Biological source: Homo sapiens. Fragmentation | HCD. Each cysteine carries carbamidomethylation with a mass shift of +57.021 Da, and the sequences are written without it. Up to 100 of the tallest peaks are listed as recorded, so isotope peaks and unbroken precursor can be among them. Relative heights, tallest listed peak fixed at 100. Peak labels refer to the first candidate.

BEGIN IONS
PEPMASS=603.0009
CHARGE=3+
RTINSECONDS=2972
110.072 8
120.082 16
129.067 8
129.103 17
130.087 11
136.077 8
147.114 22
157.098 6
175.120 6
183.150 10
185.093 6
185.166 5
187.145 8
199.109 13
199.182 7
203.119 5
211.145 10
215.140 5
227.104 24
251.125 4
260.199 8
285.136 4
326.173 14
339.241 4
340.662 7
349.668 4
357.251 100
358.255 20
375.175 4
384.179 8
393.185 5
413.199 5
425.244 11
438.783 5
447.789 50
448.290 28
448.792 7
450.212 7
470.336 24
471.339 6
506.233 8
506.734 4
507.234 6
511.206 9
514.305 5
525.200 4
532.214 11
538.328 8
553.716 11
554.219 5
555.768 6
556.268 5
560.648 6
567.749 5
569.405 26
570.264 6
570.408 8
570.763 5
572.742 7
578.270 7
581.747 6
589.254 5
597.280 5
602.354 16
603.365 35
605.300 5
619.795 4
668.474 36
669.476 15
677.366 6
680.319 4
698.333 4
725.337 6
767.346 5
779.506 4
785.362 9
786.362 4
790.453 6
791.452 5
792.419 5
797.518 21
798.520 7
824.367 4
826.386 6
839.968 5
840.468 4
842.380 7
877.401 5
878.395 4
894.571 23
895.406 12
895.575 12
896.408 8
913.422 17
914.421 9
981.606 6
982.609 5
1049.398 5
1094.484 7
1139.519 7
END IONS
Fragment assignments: 147.114 y1 +K, 260.199 y2 +L, 357.251 y3 +P, 470.336 y4 +I, 569.405 y5 +V, 668.474 y6 +V, 797.518 y7 +E, 894.571 y8 +P, 447.789 y8++, 981.606 y9 +S, 839.968 y15++, 129.067 b2 +AG, 578.270 b6, 725.337 b7 +F, 826.386 b8 +T, 913.422 b9 +S, 1139.519 b11 +PE, 570.264 b11++, 619.795 b12++ +V, 129.103 y1-H2O, 130.087 y1-NH3, 339.241 y3-H2O, 779.506 y7-H2O, 438.783 y8-H2O++, 895.406 b9-H2O, 157.098 internal PS-CO, 183.150 internal IP-CO, 185.093 internal PS, 199.109 internal PE-CO, 211.145 internal IP, 227.104 internal PE, 285.136 internal HF, 326.173 internal PEV, 413.199 internal QHF, 425.244 internal PEVV, 450.212 internal PSQH, 538.328 internal PEVVI, 597.280 internal PSQHF, 698.333 internal PSQHFT, 110.072 imm H, 120.082 imm F, 358.255 y3 isotope, 448.290 y8++ isotope, 448.792 y8++ 2nd isotope, 471.339 y4 isotope, 570.408 y5 isotope, 570.763 b11++ isotope, 669.476 y6 isotope, 798.520 y7 isotope, 840.468 y15++ isotope, 895.575 y8 isotope, 896.408 b9-H2O isotope, 914.421 b9 isotope, 982.609 y9 isotope
Sequence: AGPSQHFTSPEVVIPLK
Match confidence: almost certain
Mods: none; Elemental formula: C83H131N21O24; Theoretical neutral mass: 1805.9676 Da; Explained intensity: 70%; Bonds covered: 12 of 16; Protein's organism: Homo sapiens; Neutral mass: 1805.981 Da; Order taken from the database: A1-G2, P3-H6